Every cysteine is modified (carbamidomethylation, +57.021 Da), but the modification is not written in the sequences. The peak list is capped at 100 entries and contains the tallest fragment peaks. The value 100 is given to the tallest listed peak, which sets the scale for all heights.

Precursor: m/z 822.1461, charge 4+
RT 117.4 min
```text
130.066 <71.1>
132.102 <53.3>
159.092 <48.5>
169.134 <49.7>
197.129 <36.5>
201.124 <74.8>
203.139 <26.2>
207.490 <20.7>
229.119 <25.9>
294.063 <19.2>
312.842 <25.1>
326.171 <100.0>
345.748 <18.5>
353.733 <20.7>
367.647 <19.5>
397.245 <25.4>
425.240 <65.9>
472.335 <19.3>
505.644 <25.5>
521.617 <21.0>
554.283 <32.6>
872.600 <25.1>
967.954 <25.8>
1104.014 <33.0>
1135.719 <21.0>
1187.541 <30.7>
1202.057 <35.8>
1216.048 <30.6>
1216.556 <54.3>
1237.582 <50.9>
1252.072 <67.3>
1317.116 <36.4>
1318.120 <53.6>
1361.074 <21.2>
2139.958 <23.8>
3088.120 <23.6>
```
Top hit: DLPVEVPETVSWDCNRSEPWRVSASWAL
Confidence in the match: highly likely
Mods: only the fixed ones; Chemical formula: C146H217N39O46S; Precursor mass error: -0.2 ppm; Bonds covered: 8 of 27; From protein: SWI/SNF complex subunit SMARCC2 (LOC113499562, A0A7E5W5W6); Location: 223-250; Taxon: Trichoplusia ni; Measured neutral mass: 3284.555 Da; Residues the ladder does not order: D1-L2, P7-V10, S11-W26
Peak assignments:
m/z 132.102: y1
m/z 159.092: immonium W
m/z 169.134: int PV-CO
m/z 197.129: int PV
m/z 201.124: a2
m/z 203.139: y2
m/z 229.119: b2
m/z 326.171: b3
m/z 397.245: a4
m/z 425.240: b4
m/z 554.283: b5
m/z 1104.014: y18++
m/z 1317.116: y22++
m/z 1318.120: b22-NH3++

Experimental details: Taxonomy: Trichoplusia ni. Sample details: strain: High Five cells; material: purified recombinant human UBR4/KCMF1/CALM1 complex with copurified insect proteins; extract: HisTrap affinity and size-exclusion purification. Enzyme: Asp-N. The spectra come from Orbitrap Exploris 480, and fragmentation was by HCD.